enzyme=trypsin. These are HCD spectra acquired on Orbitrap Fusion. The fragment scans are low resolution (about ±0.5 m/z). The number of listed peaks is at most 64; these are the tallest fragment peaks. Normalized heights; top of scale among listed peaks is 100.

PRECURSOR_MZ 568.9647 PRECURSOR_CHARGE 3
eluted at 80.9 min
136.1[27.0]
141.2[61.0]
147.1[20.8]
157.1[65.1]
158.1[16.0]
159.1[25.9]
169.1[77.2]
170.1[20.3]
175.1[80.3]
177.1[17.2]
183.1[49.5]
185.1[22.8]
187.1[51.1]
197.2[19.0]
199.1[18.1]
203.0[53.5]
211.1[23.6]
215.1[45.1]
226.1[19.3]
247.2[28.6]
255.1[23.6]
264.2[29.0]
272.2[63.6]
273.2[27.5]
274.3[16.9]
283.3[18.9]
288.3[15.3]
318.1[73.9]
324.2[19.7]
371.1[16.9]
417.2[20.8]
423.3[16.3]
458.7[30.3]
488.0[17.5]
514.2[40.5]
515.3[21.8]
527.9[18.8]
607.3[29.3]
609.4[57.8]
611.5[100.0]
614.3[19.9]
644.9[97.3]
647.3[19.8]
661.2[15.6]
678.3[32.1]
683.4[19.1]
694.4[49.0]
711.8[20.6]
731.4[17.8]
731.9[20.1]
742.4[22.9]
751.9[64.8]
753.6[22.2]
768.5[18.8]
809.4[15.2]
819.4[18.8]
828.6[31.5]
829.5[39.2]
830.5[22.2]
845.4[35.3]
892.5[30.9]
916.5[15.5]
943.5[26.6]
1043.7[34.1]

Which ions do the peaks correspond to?
175.1 -> y1, 288.3 -> y2, 611.5 -> y5, 527.9 -> y9++, 609.4 -> y10++, 644.9 -> y11++, 694.4 -> y12++, 751.9 -> y13++, 809.4 -> y14++, 203.0 -> b2, 318.1 -> b3, 417.2 -> b4, 157.1 -> y1-H2O, 185.1 -> b2-H2O, 136.1 -> Y immonium

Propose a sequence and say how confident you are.
SDDVAYATRDPLLLR [0.99]

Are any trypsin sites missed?
1, C-terminal to R9.

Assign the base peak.
Peak m/z 611.5 -> y5: the last 5 residues (PLLLR), charge 1+.

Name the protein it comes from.
Uroporphyrinogen decarboxylase (AB1Y20_009856, A0AB34K2Q5), residues 50 to 64.

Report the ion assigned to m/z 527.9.
Ion y9++ is the peak at m/z 527.9: the last 9 residues (ATRDPLLLR), charge 2+.